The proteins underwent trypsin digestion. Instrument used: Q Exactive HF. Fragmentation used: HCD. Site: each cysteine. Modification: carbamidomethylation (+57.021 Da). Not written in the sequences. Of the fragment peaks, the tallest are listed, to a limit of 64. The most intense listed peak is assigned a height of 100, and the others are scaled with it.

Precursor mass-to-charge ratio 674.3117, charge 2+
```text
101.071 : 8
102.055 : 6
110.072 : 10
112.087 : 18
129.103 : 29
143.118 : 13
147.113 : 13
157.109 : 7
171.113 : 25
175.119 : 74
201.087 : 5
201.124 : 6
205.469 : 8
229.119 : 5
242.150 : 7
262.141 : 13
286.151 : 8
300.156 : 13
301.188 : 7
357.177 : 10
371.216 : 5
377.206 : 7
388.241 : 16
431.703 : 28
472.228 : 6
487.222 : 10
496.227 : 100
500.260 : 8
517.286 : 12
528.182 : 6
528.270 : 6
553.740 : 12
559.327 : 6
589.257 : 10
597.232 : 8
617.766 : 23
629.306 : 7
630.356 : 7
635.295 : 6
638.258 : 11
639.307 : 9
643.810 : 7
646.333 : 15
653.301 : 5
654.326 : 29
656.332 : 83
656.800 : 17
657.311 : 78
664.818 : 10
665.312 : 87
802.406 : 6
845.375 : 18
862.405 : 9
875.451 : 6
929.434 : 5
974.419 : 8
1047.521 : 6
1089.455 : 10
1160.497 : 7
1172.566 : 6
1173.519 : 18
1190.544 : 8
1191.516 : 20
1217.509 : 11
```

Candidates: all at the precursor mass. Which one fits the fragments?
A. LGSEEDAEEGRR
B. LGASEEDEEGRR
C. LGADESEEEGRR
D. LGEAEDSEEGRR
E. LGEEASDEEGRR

Option C, LGADESEEEGRR. Tally of matched b and y ions: 8 for A, 10 for B, 14 for C, 9 for D and 9 for E.

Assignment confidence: 99%
Interpreted peaks: 102.055 [immonium E] | 112.087 [immonium R-NH3] | 143.118 [a2] | 157.109 [y1-H2O] | 171.113 [b2] | 175.119 [y1] | 242.150 [b3] | 357.177 [b4] | 371.216 [y3-NH3] | 388.241 [y3] | 431.703 [y7^2] | 487.222 [y8-H2O^2] | 496.227 [y8^2] | 500.260 [y4-NH3] | 517.286 [y4] | 553.740 [y9^2] | 589.257 [y10^2] | 617.766 [y11^2] | 629.306 [y5-NH3] | 646.333 [y5] | 665.312 [precursor-H2O^2] | 845.375 [y7-NH3] | 862.405 [y7] | 974.419 [y8-NH3] | 1089.455 [y9-NH3] | 1160.497 [y10-NH3] | 1173.519 [b11] | 1217.509 [y11-NH3]